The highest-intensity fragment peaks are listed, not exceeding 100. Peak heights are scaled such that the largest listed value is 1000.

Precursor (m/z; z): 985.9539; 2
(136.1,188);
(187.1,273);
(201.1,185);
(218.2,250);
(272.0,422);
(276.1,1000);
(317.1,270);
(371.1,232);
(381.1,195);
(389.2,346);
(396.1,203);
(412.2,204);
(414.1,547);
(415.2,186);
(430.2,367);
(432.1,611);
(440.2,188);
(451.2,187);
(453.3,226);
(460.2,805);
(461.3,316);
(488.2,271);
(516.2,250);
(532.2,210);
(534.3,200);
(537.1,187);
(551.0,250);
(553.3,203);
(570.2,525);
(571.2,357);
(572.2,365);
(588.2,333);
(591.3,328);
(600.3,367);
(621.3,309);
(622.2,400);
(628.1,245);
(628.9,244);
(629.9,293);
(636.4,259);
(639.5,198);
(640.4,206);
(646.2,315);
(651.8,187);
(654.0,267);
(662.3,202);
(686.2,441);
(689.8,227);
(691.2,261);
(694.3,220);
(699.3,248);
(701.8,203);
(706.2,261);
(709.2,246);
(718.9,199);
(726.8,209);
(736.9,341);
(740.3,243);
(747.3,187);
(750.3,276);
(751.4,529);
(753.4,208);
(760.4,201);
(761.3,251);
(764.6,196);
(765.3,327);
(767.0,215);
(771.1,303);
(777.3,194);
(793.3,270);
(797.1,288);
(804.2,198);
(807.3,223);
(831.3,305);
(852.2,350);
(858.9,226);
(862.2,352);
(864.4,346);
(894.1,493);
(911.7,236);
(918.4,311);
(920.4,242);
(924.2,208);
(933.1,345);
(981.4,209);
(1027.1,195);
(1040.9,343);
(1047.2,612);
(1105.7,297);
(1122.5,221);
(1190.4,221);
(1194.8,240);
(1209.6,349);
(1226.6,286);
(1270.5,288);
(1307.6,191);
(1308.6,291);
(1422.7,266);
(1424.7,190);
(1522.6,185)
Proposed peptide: DC(cam)SSVDVSEQIYQLEAK (99%)
Modifications: carbamidomethylation on C2
Molecular formula: C82H131N21O33S
Precursor mass error: -0.3 ppm
Neutral mass: 1969.893 Da
Ion assignments: 218.2 = y2 +AK, 460.2 = y4 +LE, 588.2 = y5 +Q, 751.4 = y6 +Y, 864.4 = y7 +I, 1307.6 = y11, 1422.7 = y12 +D, 761.3 = y13²⁺ +V, 276.1 = b2 +DC(cam), 201.1 = y2-NH3, 432.1 = b4-H2O, 646.2 = b6-H2O, 136.1 = imm. Y, 461.3 = y4 iso1

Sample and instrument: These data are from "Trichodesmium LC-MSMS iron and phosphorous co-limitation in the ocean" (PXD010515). Derived from Trichodesmium erythraeum IMS101. Sample conditions: strain: IMS101. Digested with trypsin. Measurements were performed with Orbitrap Fusion as the instrument. MS2 resolution: low (0.5 m/z tolerance).